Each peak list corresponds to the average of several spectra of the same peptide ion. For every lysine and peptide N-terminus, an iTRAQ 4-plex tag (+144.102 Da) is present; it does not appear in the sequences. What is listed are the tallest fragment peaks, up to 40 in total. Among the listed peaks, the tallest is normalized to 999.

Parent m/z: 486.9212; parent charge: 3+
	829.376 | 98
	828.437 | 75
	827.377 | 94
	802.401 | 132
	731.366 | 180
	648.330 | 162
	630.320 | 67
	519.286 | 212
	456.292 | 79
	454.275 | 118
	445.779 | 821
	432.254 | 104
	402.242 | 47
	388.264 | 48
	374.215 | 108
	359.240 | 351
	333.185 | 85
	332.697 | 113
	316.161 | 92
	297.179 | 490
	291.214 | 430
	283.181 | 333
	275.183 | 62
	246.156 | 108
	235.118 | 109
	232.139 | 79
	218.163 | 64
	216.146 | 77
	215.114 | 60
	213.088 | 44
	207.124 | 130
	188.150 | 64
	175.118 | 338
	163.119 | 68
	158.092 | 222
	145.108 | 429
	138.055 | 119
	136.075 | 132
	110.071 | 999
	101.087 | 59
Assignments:
ion	m/z
y1 +R	175.118
y2 +G	232.139
y3 +T	333.185
y4 +V	432.254
y5 +S	519.286
y6 +E	648.330
b1 +T	246.156
b2 +L	359.240
b3 +P	456.292
b4^2 +H	297.179
b5^2 +A	332.697
y1-17	158.092
y2-17	215.114
y3-17	316.161
y6-18	630.320
y7-64	731.366
y8-64	802.401
a1	218.163
int(PH-28)	207.124
int(PH)	235.118
imm H	110.071
whole tag	145.108
Suggested sequence: TLPHAM(+15.99)ESVTGR
Assignment confidence: confident
Other contenders: none close
Mods: oxidation on M6
Theoretical neutral mass: 1457.7418 Da
Share of listed intensity explained: 62%
Organism: Arabidopsis thaliana

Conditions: organism=Arabidopsis thaliana. The data were collected using HCD fragmentation.